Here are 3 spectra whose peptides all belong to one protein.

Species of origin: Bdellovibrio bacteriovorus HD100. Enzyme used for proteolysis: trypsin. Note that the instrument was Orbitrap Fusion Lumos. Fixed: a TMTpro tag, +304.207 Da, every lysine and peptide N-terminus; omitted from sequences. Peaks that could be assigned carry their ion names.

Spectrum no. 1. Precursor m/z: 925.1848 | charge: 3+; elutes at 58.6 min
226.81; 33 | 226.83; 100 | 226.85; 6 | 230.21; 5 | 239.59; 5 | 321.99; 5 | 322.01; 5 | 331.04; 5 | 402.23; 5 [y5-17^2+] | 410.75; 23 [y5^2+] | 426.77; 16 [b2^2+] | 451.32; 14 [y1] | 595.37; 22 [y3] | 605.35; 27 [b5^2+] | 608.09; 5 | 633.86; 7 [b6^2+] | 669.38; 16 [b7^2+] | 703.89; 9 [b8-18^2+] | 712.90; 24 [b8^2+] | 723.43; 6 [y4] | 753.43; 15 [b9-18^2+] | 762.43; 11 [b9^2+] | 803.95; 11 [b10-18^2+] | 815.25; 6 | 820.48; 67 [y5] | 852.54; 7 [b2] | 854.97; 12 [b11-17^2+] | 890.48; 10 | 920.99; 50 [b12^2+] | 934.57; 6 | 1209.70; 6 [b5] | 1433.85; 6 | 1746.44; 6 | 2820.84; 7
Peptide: KDIEDGASVTTDLPQGSK (99%)

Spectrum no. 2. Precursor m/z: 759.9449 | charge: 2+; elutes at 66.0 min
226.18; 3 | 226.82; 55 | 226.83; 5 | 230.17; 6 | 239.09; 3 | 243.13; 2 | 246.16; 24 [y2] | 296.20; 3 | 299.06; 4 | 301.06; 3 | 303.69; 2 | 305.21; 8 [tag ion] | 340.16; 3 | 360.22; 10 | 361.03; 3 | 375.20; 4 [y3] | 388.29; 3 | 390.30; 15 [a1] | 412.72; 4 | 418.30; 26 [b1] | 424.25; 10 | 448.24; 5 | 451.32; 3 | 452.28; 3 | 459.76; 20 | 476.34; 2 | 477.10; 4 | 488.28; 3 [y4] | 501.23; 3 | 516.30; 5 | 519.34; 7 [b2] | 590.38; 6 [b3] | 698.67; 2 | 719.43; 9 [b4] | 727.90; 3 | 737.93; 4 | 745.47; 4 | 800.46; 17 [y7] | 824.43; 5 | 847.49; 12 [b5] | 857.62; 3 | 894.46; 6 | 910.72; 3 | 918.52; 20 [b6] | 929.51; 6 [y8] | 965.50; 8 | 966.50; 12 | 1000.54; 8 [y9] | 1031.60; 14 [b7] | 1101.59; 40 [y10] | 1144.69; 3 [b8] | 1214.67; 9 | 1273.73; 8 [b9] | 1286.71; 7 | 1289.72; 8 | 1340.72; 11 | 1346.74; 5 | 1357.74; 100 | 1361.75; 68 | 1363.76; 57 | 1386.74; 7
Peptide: ITAEQALIEAR (99%)

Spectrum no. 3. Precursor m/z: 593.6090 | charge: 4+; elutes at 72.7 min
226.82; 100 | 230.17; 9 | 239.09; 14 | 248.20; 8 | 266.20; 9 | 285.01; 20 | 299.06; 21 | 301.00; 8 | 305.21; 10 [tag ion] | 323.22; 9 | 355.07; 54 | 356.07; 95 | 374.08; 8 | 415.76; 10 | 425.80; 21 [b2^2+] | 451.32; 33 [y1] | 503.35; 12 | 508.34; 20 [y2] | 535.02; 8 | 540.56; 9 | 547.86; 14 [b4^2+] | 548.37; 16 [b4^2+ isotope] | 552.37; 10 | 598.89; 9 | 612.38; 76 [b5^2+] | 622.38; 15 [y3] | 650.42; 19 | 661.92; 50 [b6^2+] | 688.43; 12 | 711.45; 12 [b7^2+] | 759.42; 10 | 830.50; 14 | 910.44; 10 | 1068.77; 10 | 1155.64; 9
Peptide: KLPFEVVQAENGK (99%)

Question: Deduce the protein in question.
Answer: Sensory/regulatory protein RpfC (Bd0596, Q6MQ84).

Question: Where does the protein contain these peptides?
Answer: KDIEDGASVTTDLPQGSK (119-136), ITAEQALIEAR (508-518), KLPFEVVQAENGK (809-821).

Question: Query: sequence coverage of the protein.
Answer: A total of 42 of 909 residues (5%).